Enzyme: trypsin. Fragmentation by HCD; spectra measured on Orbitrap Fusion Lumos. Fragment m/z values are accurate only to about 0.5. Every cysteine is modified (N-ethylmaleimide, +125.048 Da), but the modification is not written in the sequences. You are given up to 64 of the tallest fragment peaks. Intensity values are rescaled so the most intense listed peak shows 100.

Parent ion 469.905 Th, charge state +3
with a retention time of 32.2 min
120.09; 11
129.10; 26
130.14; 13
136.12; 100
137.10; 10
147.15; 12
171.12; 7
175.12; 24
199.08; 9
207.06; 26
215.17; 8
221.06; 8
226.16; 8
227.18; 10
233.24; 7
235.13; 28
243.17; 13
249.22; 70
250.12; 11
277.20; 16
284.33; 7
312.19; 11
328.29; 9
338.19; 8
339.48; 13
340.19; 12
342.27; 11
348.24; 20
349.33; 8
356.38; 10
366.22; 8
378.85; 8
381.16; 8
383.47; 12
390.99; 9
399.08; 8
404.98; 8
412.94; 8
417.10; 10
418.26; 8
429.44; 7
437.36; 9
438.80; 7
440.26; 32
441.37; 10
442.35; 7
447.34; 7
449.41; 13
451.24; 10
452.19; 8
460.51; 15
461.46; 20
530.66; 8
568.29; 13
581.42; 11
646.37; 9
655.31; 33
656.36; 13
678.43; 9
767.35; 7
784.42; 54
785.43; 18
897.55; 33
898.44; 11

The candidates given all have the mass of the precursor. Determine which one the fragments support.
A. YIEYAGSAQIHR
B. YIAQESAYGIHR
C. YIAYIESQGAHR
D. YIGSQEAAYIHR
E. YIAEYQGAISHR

C - YIAYIESQGAHR. In terms of matched b and y ions, the counts are 5 for A, 5 for B, 15 for C, 4 for D and 6 for E.

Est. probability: 99%
Peaks accounted for: [(175.12, "y1"), (312.19, "y2"), (440.26, "y4"), (568.29, "y5"), (655.31, "y6"), (328.29, "y6^2+"), (784.42, "y7"), (897.55, "y8"), (449.41, "y8^2+"), (530.66, "y9^2+"), (277.20, "b2"), (348.24, "b3"), (366.22, "y3-17"), (767.35, "y7-17"), (249.22, "a2"), (136.12, "immonium Y"), (441.37, "y4 13C"), (656.36, "y6 13C"), (785.43, "y7 13C"), (898.44, "y8 13C")]